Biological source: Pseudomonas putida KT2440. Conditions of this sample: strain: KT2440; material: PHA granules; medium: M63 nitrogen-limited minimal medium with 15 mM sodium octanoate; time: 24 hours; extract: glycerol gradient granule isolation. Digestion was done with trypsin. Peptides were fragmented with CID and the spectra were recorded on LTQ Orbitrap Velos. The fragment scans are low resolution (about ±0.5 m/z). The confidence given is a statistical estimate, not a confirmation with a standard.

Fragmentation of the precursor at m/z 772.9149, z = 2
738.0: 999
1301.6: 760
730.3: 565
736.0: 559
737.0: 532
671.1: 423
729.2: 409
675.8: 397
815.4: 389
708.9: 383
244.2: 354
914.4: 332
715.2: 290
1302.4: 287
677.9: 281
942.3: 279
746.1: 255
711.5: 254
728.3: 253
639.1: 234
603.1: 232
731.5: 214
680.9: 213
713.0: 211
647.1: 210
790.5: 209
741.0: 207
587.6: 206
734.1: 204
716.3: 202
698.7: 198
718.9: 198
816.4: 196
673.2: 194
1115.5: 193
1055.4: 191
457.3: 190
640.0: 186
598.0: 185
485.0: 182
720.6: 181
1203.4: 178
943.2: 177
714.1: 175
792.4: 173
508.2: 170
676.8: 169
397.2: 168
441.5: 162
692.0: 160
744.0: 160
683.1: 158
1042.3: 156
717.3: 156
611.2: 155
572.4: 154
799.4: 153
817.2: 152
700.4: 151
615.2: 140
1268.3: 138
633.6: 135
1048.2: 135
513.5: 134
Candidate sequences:
  DAGSATKVPDLFVPK (99%)
PTMs: none
Theoretical neutral mass: 1543.8246 Da
Precursor error: -6.1 ppm
Intensity explained: 25%
Taxon: Pseudomonas putida
Neutral mass: 1543.815 Da
Order not fixed by the main ion series: D1-A5, T6-K7, P9-D10, F12-K15
Matched peaks:
244.2	y2 or b3
485.0	b6-H2O
572.4	y10++
603.1	y5
730.3	b8
731.5	b8 isotope
815.4	y7
816.4	y7 isotope
914.4	y8
942.3	b10
943.2	b10 isotope
1055.4	b11
1301.6	y12 or b13